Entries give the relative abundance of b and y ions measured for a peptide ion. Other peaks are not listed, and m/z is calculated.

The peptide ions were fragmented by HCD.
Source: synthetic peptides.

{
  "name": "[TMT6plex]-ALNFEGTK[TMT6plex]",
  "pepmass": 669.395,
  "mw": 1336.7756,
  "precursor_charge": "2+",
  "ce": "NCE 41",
  "m_z": [301.207,376.276,414.291,477.323,528.334,534.345,663.387,675.403,804.445,810.456,861.467,924.499,962.514,1037.583],
  "h": [100,35,43,14,58,51,21,20,22,16,9,13,4,9],
  "ion": ["b1","y1","b2","y2","b3","y3","y4","b4","b5","y5","b6","y6","b7","y7"]
}

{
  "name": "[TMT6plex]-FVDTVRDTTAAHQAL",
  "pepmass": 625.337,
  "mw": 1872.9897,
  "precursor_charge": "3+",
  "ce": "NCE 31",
  "m_z": [132.102,331.198,468.257,531.793,582.317,591.334,632.840,642.339,668.359,703.878,772.407,1406.748],
  "h": [7,5,5,5,26,19,2,5,23,100,56,2],
  "ion": ["y1","y3","y4","b7²⁺","b8²⁺","b3","b9²⁺","y12²⁺","b10²⁺","b11²⁺","b12²⁺","b11"]
}

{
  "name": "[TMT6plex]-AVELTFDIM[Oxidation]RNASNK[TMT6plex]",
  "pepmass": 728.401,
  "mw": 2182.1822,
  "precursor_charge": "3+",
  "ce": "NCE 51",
  "m_z": [301.207,376.276,400.276,459.770,490.319,529.318,577.351,642.402,648.388,743.450,762.431,890.518,1005.545],
  "h": [100,28,46,3,14,79,12,24,8,12,5,2,12],
  "ion": ["b1","y1","b2","y6²⁺","y2","b3","y3","b4","y4","b5","y5","b6","b7"]
}